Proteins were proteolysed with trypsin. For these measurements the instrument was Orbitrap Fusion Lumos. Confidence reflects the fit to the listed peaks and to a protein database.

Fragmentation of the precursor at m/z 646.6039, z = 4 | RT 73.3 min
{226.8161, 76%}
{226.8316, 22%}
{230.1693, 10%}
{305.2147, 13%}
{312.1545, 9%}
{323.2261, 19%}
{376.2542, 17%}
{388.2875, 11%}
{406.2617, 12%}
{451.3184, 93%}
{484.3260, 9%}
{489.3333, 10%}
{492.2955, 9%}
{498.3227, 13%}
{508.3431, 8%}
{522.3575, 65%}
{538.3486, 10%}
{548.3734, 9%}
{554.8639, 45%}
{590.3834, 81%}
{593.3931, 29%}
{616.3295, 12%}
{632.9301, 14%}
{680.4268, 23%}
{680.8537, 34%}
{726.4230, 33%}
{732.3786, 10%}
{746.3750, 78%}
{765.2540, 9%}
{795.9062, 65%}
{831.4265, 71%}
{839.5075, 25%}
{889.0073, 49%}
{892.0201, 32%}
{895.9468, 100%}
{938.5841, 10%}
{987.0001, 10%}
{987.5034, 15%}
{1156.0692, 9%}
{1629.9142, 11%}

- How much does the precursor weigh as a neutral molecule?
  A neutral mass of 2582.386 Da follows from (m/z − 1.00728) × 4.

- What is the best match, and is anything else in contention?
  [TMTpro]-AEQLAEREEMVAELSAAK[TMTpro] (99%)

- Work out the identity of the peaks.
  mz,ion
451.3184,y1
522.3575,y2
593.3931,y3
680.4268,y4
376.2542,b1
616.3295,b8^2
680.8537,b9^2
746.3750,b10^2
795.9062,b11^2
831.4265,b12^2
895.9468,b13^2
987.0001,b15-H2O^2
987.5034,b15-NH3^2
305.2147,tag ion